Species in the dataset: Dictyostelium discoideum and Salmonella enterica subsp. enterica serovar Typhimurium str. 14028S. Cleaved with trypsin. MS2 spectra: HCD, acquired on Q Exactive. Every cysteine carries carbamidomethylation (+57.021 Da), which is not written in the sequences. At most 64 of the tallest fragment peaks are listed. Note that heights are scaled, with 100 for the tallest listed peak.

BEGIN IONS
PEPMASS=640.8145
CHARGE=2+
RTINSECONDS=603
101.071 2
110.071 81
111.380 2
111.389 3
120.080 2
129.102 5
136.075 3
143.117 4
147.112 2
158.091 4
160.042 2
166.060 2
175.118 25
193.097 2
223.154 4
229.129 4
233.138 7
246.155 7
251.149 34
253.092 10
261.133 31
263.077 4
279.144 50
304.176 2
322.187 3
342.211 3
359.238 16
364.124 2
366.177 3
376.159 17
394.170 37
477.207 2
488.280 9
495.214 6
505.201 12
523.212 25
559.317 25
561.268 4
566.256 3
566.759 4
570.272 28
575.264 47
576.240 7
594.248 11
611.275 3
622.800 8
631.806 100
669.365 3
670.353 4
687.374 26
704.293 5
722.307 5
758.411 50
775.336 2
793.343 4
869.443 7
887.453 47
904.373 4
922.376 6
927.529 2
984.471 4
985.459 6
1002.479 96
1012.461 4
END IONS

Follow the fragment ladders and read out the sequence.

At charge 2+, a precursor m/z of 640.8145 gives a neutral mass of 1279.614 Da.

Start at 19.018 (water plus a proton) and follow the y series from the C-terminus:
y1 175.118: +156.100 = R
y2 246.155: +71.037 = A
y3 359.238: +113.083 = L/I
y4 488.280: +129.042 = E
y5 559.317: +71.037 = A
y6 687.374: +128.057 = Q
y7 758.411: +71.037 = A
y8 887.453: +129.042 = E
y9 1002.479: +115.026 = D
Intact peptide (MH+) less the final y ion: 278.14 = residues not identified by this step

b fragments, read from the N-terminus, starting with one proton (1.007):
b(n) 279.144: +278.137 = residues not identified by this step
b(n) 394.170: +115.026 = D
b(n) 523.212: +129.042 = E
b(n) 594.248: +71.036 = A
b(n) 722.307: +128.059 = Q
b(n) 793.343: +71.036 = A
b(n) 922.376: +129.033 = E
Going from the last b ion to the whole peptide (MH+ minus water): 340.24 = residues not identified by this step

Reading, N- to C-terminus: <278.137>DEAQAELAR (unresolved stretches are given as masses). Any L could be I.

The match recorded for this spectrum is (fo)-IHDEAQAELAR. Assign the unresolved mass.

278.137 = (fo)-IH (calculated 278.138)
Its calculated mass is 1279.616 Da, and the precursor gives 1279.614.

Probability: 0.90
Annotation: 101.07 Q immonium, 110.07 H immonium, 158.09 y1-NH3, 175.12 y1, 229.13 y2-NH3, 246.16 y2, 251.15 a2, 253.09 int. HD, 261.13 b2-H2O, 279.14 b2, 342.21 y3-NH3, 359.24 y3, 366.18 a3, 376.16 b3-H2O, 394.17 b3, 488.28 y4, 495.21 a4, 505.20 b4-H2O, 523.21 b4, 559.32 y5, 561.27 y10-H2O²⁺, 566.26 a5, 570.27 y10²⁺, 576.24 b5-H2O, 594.25 b5, 631.81 precursor-H2O²⁺, 669.37 y6-H2O, 670.35 y6-NH3, 687.37 y6, 704.29 b6-H2O, 722.31 b6, 758.41 y7, 775.34 b7-H2O, 793.34 b7, 869.44 y8-H2O, 887.45 y8, 904.37 b8-H2O, 922.38 b8, 984.47 y9-H2O, 985.46 y9-NH3, 1002.48 y9